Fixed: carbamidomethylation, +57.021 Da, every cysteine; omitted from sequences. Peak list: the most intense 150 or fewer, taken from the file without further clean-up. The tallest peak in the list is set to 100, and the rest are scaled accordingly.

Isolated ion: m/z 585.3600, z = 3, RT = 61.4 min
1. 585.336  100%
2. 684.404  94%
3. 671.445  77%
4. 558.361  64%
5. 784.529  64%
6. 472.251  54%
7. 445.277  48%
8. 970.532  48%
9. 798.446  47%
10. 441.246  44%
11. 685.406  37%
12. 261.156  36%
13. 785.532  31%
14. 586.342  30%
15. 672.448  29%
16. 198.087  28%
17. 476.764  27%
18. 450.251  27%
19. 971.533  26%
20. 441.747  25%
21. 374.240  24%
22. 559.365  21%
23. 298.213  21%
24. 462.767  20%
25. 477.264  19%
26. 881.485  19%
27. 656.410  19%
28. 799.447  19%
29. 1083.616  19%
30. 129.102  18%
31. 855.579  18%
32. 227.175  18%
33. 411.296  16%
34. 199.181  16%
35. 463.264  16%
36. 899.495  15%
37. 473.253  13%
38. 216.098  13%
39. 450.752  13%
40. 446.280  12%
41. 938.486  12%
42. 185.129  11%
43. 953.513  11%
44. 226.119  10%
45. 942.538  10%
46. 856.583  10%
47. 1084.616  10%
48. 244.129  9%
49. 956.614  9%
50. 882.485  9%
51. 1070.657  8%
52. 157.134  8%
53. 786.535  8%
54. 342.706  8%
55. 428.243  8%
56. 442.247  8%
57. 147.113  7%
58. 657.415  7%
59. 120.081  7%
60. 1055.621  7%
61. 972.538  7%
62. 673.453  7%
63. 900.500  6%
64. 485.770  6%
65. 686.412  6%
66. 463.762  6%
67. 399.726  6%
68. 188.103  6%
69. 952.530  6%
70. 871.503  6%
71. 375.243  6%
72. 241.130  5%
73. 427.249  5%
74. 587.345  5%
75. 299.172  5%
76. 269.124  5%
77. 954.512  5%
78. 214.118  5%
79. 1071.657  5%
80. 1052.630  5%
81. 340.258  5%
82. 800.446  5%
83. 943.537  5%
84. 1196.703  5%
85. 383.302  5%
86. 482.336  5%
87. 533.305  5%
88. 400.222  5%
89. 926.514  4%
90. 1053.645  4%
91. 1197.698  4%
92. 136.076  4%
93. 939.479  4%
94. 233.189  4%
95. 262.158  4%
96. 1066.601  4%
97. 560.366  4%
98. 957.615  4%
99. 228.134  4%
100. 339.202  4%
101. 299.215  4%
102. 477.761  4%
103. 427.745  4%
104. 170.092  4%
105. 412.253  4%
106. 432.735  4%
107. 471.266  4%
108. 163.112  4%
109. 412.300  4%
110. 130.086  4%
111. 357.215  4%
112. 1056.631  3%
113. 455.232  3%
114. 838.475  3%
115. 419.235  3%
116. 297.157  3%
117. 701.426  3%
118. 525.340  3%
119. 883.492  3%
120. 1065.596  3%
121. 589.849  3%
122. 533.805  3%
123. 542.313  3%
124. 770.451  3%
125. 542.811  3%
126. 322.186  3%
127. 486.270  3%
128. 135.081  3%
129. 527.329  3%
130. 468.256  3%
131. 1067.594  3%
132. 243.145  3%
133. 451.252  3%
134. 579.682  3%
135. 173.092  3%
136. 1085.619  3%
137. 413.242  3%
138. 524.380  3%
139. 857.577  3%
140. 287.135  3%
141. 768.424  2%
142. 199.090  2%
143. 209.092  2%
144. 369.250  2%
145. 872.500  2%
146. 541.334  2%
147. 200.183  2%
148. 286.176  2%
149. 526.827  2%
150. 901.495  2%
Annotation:
| m/z | ion |
|---|---|
| 129.102 | y1-18 |
| 130.086 | y1-17 |
| 147.113 | y1 |
| 157.134 | int. AI-28 |
| 173.092 | int. TA |
| 185.129 | int. AI |
| 188.103 | int. NT-28 |
| 198.087 | int. NT-18 |
| 199.090 | int. NT-18 13C |
| 199.181 | int. IL-28 |
| 200.183 | int. IL-28 13C |
| 214.118 | int. VN |
| 216.098 | int. NT |
| 227.175 | int. IL |
| 228.134 | int. LN |
| 243.145 | y2-18 |
| 244.129 | y2-17 |
| 261.156 | y2 |
| 262.158 | y2 13C |
| 269.124 | int. NTA-18 |
| 286.176 | int. TAI |
| 287.135 | int. NTA |
| 298.213 | int. AIL |
| 299.172 | int. ALN |
| 299.215 | int. AIL 13C |
| 340.258 | int. ILI |
| 342.706 | b6^2 |
| 357.215 | y3-17 |
| 374.240 | y3 |
| 375.243 | y3 13C |
| 399.726 | b7^2 |
| 400.222 | int. NTAI |
| 411.296 | int. AILI |
| 412.253 | int. IALN |
| 412.300 | int. AILI 13C |
| 441.246 | b8-18^2 |
| 441.747 | b8-18^2 13C |
| 442.247 | b8-18^2 13C2 |
| 445.277 | y4 |
| 446.280 | y4 13C |
| 450.251 | b8^2 |
| 450.752 | b8^2 13C |
| 451.252 | b8^2 13C2 |
| 472.251 | b4 |
| 473.253 | b4 13C |
| 476.764 | b9-18^2 |
| 477.264 | b9-18^2 13C |
| 477.761 | b9-18^2 13C2 |
| 485.770 | b9^2 |
| 486.270 | b9^2 13C |
| 526.827 | y10-18^2 |
| 527.329 | y10-18^2 13C |
| 533.305 | b10-18^2 |
| 533.805 | b10-18^2 13C |
| 541.334 | y5-17 |
| 542.313 | b10^2 |
| 542.811 | b10^2 13C |
| 558.361 | y5 |
| 559.365 | y5 13C |
| 560.366 | y5 13C2 |
| 579.682 | precursor-17^3 |
| 589.849 | b11-18^2 |
| 656.410 | a6 |
| 657.415 | a6 13C |
| 671.445 | y6 |
| 672.448 | y6 13C |
| 673.453 | y6 13C2 |
| 684.404 | b6 |
| 685.406 | b6 13C |
| 686.412 | b6 13C2 |
| 770.451 | a7 |
| 784.529 | y7 |
| 785.532 | y7 13C |
| 786.535 | y7 13C2 |
| 798.446 | b7 |
| 799.447 | b7 13C |
| 800.446 | b7 13C2 |
| 871.503 | a8 |
| 872.500 | a8 13C |
| 881.485 | b8-18 |
| 882.485 | b8-18 13C |
| 883.492 | b8-18 13C2 |
| 899.495 | b8 |
| 900.500 | b8 13C |
| 901.495 | b8 13C2 |
| 942.538 | a9 |
| 943.537 | a9 13C |
| 952.530 | b9-18 |
| 953.513 | b9-17 |
| 954.512 | b9-17 13C |
| 956.614 | y9 |
| 957.615 | y9 13C |
| 970.532 | b9 |
| 971.533 | b9 13C |
| 972.538 | b9 13C2 |
| 1055.621 | a10 |
| 1056.631 | a10 13C |
| 1065.596 | b10-18 |
| 1066.601 | b10-18 13C |
| 1070.657 | y10 |
| 1071.657 | y10 13C |
| 1083.616 | b10 |
| 1084.616 | b10 13C |
| 1085.619 | b10 13C2 |
| 1196.703 | b11 |
| 1197.698 | b11 13C |
Plausible peptides:
1. RLSDLVNTAILIALNK (90%)
PTMs: none | Monoisotopic mass: 1753.0462 Da | Mass error: +6.8 ppm | Explained intensity: 80% | Species: Homo sapiens | Measured neutral mass: 1753.058 Da | Residues the ladder does not order: R1-D4, L5-V6

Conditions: Source species: Homo sapiens. The method of fragmentation was HCD.